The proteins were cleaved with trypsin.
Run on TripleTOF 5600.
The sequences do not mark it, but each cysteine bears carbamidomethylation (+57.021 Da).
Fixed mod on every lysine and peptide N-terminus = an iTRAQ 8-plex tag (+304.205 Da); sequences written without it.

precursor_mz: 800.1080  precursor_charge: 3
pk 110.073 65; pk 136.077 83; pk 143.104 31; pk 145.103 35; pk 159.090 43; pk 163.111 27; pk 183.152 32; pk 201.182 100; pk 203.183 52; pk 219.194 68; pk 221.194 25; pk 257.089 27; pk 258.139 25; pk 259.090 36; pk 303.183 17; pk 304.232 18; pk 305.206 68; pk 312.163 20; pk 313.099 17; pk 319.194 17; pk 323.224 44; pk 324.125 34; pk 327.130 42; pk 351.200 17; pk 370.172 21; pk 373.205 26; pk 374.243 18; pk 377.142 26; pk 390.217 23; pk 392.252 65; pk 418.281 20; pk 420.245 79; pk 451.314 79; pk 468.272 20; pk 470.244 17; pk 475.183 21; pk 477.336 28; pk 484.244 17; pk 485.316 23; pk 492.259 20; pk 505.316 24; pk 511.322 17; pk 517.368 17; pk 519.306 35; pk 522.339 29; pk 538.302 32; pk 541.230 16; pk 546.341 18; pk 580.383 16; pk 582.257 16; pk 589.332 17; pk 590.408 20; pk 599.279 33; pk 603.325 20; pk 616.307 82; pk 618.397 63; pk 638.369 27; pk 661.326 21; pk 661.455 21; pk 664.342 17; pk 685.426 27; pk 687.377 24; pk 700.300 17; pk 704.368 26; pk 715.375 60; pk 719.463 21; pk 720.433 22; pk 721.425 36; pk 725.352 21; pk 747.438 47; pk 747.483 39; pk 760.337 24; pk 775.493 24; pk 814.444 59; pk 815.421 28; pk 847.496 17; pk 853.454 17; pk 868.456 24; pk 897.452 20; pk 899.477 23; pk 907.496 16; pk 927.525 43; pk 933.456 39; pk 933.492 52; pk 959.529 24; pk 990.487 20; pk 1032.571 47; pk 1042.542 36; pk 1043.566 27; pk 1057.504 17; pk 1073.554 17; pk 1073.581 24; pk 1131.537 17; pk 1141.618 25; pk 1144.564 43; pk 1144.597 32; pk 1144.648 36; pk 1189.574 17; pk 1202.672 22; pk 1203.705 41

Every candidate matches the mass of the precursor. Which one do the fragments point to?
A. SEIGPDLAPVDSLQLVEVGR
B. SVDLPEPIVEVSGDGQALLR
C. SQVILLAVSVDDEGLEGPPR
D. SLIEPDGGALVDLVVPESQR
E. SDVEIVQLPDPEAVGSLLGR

The answer is SLIEPDGGALVDLVVPESQR, option D.

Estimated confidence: 0.99
Fragment ions:
- y2, 303.183
- y3, 390.217
- b1, 392.252
- a2, 477.336
- a3, 590.408
- y5-NH3, 599.279
- y5, 616.307
- y6, 715.375
- y7, 814.444
- y8, 927.525
- b6, 959.529
- y9, 1042.542
- b8, 1073.581
- y10, 1141.618
- b9, 1144.597